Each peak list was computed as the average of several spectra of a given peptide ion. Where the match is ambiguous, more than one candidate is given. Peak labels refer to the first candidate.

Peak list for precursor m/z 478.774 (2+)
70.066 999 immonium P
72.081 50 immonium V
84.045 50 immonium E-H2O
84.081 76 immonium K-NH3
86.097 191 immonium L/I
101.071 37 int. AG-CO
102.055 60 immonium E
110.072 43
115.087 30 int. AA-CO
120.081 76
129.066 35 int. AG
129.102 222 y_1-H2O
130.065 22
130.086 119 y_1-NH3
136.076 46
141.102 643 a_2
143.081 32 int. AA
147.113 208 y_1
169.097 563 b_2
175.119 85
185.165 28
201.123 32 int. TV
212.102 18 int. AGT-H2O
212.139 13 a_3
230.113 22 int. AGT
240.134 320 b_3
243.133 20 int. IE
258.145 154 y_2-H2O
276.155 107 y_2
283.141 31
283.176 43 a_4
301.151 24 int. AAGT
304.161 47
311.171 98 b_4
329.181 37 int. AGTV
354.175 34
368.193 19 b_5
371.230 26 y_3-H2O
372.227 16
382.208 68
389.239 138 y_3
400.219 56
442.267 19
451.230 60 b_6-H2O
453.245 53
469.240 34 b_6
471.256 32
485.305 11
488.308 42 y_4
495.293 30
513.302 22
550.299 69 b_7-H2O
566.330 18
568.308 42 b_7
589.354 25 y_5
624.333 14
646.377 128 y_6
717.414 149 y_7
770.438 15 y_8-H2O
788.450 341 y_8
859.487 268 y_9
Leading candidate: PAAAGTVIEK - very strong, 99%
Mods: none
Formula: C42H73N11O14
Backbone bonds with an ion: 9 of 9
Protein match: D-galactose/methyl-galactoside binding periplasmic protein MglB (mglB, P0AEE5)

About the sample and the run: The sample was obtained from Escherichia coli. Fragmentation by HCD.